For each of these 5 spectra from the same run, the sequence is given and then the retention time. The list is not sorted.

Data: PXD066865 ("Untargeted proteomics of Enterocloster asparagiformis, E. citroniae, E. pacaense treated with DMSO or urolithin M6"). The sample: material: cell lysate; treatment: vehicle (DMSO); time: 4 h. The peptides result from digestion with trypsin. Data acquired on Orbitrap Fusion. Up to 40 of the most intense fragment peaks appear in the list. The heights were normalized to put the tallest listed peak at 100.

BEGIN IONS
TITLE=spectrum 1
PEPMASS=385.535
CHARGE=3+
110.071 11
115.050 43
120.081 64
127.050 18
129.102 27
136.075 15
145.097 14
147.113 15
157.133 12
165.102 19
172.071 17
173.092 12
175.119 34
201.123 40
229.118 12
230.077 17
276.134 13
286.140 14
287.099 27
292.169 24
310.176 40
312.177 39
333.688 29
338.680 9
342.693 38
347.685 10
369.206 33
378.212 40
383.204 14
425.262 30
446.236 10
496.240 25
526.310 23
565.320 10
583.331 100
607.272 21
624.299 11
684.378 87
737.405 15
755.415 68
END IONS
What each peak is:
| m/z | ion |
|---|---|
| 175.119 | y1 |
| 312.177 | y2 |
| 425.262 | y3 |
| 526.310 | y4 |
| 583.331 | y5 |
| 292.169 | y5^2 |
| 684.378 | y6 |
| 342.693 | y6^2 |
| 755.415 | y7 |
| 378.212 | y7^2 |
| 115.050 | b2 |
| 172.071 | b3 |
| 287.099 | b4 |
| 565.320 | y5-H2O |
| 333.688 | y6-H2O^2 |
| 737.405 | y7-H2O |
| 369.206 | y7-H2O^2 |
| 145.097 | int. AT-CO |
| 173.092 | int. AT |
| 201.123 | int. DI-CO |
| 229.118 | int. DI |
| 230.077 | int. GGD |
| 286.140 | int. GDI |
| 110.071 | imm H |
Best candidate: GGGDIATGTIHR
Confidence: 0.99
Other contenders: -
Eluted at 42.9 min

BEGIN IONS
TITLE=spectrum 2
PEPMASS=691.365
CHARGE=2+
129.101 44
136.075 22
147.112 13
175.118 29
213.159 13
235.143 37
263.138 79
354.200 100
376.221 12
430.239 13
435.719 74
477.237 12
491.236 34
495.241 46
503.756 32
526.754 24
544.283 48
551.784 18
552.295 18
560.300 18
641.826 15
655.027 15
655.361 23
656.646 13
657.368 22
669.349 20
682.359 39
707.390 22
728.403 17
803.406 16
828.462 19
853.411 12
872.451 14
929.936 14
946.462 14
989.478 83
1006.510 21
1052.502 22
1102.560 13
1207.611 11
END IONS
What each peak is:
| m/z | ion |
|---|---|
| 175.118 | y1 |
| 707.390 | y5 |
| 354.200 | y5^2 |
| 1006.510 | y8 |
| 503.756 | y8^2 |
| 641.826 | y10^2 |
| 263.138 | b2 |
| 376.221 | b3 |
| 560.300 | b5 |
| 1207.611 | b10 |
| 989.478 | y8-NH3 |
| 495.241 | y8-NH3^2 |
| 1102.560 | y9-NH3 |
| 551.784 | y9-NH3^2 |
| 235.143 | a2 |
| 682.359 | p-H2O^2 |
| 136.075 | imm Y |
Best candidate: VYLPSDRFQTR
Confidence: 0.99
Other contenders: -
Eluted at 69.5 min

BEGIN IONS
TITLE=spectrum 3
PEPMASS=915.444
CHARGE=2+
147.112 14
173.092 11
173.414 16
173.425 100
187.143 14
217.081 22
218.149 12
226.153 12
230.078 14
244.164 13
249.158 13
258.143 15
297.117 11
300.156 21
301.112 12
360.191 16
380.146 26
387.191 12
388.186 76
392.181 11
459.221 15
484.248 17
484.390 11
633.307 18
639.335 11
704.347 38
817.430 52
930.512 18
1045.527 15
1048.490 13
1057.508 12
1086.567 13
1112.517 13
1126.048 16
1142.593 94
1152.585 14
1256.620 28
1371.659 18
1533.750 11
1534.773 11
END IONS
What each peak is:
| m/z | ion |
|---|---|
| 147.112 | y1 |
| 633.307 | y5 |
| 704.347 | y6 |
| 817.430 | y7 |
| 930.512 | y8 |
| 1045.527 | y9 |
| 1142.593 | y10 |
| 1256.620 | y11 |
| 1371.659 | y12 |
| 388.186 | b3 |
| 459.221 | b4 |
| 258.143 | y2-H2O |
| 387.191 | y3-H2O |
| 360.191 | a3 |
| 230.078 | int. DN |
| 300.156 | int. LAD |
| 301.112 | int. ADN |
| 639.335 | int. PDILAE |
Best candidate: [-17.0265]-QYLADNPDILAEVEEK
Confidence: 0.99
Other contenders: -
Eluted at 138.9 min

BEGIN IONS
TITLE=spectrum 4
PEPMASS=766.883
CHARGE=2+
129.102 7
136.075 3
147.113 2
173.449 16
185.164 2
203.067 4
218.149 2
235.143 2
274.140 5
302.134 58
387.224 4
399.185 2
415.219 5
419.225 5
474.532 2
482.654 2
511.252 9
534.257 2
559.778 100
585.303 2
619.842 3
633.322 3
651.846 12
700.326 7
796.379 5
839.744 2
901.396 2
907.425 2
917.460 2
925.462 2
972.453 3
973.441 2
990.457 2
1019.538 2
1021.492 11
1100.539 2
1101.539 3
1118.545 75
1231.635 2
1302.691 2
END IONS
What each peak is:
| m/z | ion |
|---|---|
| 147.113 | y1 |
| 218.149 | y2 |
| 419.225 | y4 |
| 534.257 | y5 |
| 633.322 | y6 |
| 796.379 | y7 |
| 1021.492 | y9 |
| 511.252 | y9^2 |
| 1118.545 | y10 |
| 559.778 | y10^2 |
| 1231.635 | y11 |
| 203.067 | b2 |
| 302.134 | b3 |
| 415.219 | b4 |
| 129.102 | y1-H2O |
| 907.425 | y8-NH3 |
| 1100.539 | y10-H2O |
| 274.140 | a3 |
| 387.224 | a4 |
| 585.303 | int. PPQYV |
| 700.326 | int. PPQYVD |
| 136.075 | imm Y |
Best candidate: SDVIPPQYVDSNAK
Confidence: 0.99
Other contenders: -
Eluted at 74.5 min

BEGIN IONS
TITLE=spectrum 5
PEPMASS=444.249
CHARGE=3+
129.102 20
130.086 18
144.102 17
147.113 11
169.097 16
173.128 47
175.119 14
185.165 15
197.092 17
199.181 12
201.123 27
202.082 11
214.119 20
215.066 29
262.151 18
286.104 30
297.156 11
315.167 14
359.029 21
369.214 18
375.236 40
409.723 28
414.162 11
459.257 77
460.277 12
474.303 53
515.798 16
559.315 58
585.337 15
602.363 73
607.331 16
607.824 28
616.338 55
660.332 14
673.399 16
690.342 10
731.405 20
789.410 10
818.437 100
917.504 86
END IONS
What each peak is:
| m/z | ion |
|---|---|
| 147.113 | y1 |
| 602.363 | y5 |
| 731.405 | y6 |
| 818.437 | y7 |
| 409.723 | y7^2 |
| 917.504 | y8 |
| 459.257 | y8^2 |
| 515.798 | y9^2 |
| 559.315 | y10^2 |
| 616.338 | y11^2 |
| 214.119 | b2 |
| 129.102 | y1-H2O |
| 130.086 | y1-NH3 |
| 315.167 | y3-H2O |
| 585.337 | y5-NH3 |
| 607.331 | y11-H2O^2 |
| 607.824 | y11-NH3^2 |
| 197.092 | b2-NH3 |
| 173.128 | int. SI-CO |
| 201.123 | int. SI |
| 202.082 | int. NS |
Best candidate: VNSIVSELRGEK
Confidence: 0.99
Other contenders: -
Eluted at 70.7 min